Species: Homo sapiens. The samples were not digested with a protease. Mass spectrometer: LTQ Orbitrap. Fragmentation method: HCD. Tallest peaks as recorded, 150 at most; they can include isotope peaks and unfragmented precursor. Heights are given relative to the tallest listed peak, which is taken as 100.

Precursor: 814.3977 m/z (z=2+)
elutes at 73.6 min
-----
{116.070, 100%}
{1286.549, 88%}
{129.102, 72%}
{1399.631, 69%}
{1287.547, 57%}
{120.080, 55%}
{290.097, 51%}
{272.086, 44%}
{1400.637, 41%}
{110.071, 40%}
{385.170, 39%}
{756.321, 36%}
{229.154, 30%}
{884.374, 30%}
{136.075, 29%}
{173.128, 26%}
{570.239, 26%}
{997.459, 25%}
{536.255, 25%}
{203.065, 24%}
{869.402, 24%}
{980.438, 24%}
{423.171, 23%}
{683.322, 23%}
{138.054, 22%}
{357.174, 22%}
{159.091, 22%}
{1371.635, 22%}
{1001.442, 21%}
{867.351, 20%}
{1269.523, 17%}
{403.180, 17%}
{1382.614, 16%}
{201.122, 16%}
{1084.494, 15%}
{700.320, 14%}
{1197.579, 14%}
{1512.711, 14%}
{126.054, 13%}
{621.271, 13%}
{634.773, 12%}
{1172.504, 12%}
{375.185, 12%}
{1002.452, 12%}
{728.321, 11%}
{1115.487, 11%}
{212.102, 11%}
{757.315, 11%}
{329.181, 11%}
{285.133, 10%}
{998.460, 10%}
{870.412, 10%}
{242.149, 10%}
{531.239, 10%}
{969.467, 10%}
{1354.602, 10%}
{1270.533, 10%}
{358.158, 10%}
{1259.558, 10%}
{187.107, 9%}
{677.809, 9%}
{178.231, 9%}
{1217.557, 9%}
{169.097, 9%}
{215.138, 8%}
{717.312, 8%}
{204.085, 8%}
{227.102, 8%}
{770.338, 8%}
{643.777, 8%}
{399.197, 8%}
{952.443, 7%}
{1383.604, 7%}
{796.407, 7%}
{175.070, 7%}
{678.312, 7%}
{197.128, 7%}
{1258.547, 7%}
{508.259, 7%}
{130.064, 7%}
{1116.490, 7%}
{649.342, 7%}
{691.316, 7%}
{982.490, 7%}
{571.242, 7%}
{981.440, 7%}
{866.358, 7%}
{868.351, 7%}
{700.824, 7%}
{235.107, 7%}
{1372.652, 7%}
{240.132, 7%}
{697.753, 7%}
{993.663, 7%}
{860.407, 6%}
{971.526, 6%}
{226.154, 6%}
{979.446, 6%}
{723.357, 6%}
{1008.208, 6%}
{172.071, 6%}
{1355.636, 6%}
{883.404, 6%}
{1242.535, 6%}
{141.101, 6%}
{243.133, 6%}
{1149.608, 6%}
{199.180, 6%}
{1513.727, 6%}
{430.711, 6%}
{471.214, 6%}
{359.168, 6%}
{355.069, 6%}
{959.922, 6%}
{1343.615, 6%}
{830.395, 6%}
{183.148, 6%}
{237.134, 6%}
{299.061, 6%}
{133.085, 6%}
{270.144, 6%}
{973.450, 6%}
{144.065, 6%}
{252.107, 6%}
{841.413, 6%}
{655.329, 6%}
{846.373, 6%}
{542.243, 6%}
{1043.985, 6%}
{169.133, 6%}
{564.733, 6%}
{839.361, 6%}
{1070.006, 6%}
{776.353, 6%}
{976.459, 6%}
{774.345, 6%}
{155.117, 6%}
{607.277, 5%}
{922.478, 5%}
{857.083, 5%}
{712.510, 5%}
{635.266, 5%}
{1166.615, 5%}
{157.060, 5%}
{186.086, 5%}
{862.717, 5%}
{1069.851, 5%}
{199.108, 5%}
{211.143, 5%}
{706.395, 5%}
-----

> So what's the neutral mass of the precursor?
By the relation M = (m/z − 1.00728) × 2, M is 1626.781 Da.

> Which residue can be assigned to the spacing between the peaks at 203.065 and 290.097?
With a residue mass of 87.032, serine (S) matches the gap of 87.032.

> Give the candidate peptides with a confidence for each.
SDSIQWFHNGNLIP
Assignment confidence: confident

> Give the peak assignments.
110.071: H immonium
116.070: y_1
120.080: F immonium
159.091: W immonium
172.071: int(NG)
173.128: int(SI-CO)
175.070: a_2
201.122: int(SI)
203.065: b_2
211.143: y_2-H2O
229.154: y_2
242.149: int(IQ)
252.107: int(HN)
272.086: b_3-H2O
285.133: int(FH)
290.097: b_3
329.181: int(SIQ)
375.185: a_4
385.170: b_4-H2O
399.197: int(NGNL)
403.180: b_4
423.171: int(HNGN)
471.214: int(WFH)
531.239: b_5
634.773: b_11-H2O^2
635.266: b_11-NH3^2
643.777: b_11^2
691.316: b_12-H2O^2
700.320: b_12^2
700.824: b_12^2+i
717.312: b_6
846.373: b_7-H2O
973.450: a_8
1001.442: b_8
1002.452: b_8+i
1115.487: b_9
1116.490: b_9+i
1172.504: b_10
1258.547: a_11
1259.558: a_11+i
1269.523: b_11-NH3
1270.533: b_11-NH3+i
1286.549: b_11
1287.547: b_11+i
1371.635: a_12
1382.614: b_12-NH3
1399.631: b_12
1400.637: b_12+i
1512.711: b_13
1513.727: b_13+i

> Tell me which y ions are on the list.
y1 and y2.

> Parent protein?
Low affinity immunoglobulin gamma Fc region receptor II-a (FCGR2A, P12318), residues 70 to 83 (not unique: other genes encoding it, 2).

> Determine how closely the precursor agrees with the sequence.
Since the calculated m/z is 814.3968, the error works out to +1.1 ppm.